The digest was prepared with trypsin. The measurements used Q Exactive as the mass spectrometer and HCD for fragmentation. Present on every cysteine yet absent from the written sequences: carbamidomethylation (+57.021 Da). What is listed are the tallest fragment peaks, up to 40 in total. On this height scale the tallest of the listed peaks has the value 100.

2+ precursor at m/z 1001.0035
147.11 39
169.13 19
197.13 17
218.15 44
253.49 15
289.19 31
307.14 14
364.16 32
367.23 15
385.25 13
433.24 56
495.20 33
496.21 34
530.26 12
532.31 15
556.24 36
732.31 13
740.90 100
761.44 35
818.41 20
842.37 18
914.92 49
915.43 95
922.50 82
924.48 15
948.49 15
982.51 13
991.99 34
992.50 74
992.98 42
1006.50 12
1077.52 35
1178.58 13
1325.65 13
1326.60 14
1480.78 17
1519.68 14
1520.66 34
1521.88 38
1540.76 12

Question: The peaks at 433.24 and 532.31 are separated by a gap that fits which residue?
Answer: The gap comes to 99.07. The residue that fits is valine (V), residue mass 99.07.

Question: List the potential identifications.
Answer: RGETQVFSTATFGSVGSAAK
Confidence: confident

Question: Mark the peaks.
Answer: 992.50 -> parent-NH3^2+; 433.24 -> y5; 218.15 -> y2; 147.11 -> y1; 1077.52 -> b10; 991.99 -> parent-H2O^2+; 289.19 -> y3; 818.41 -> b7; 924.48 -> y10; 532.31 -> y6; 1178.58 -> b11; 1325.65 -> b12; 1540.76 -> y16-NH3; 530.26 -> b10-H2O^2+; 1006.50 -> b9

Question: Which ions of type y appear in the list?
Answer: y1, y2, y3, y5, y6 and y10.

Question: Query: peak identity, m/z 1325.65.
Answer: Peak m/z 1325.65 -> b12: the first 12 residues (RGETQVFSTATF), charge 1+.